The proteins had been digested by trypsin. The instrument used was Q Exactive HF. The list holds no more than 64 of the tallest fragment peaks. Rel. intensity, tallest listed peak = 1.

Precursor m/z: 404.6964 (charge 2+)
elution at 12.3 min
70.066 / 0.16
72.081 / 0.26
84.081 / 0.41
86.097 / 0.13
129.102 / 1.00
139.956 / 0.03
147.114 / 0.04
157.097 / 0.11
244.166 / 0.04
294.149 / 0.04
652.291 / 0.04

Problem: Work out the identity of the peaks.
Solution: y1+ +K at 147.114, y2+ +M[Oxidation] at 294.149, y5+ +DDK at 652.291, b2+ +GV at 157.097, a2+ at 129.102, imm. V at 72.081, imm. K-NH3 at 84.081

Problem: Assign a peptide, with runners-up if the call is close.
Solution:
1. GVDDKM[Oxidation]K [95%]

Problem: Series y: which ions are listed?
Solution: y1, y2 and y5.

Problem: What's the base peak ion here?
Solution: The ion a2+ gives the peak at m/z 129.102; it corresponds to the first 2 residues (GV), charge 1+, minus CO.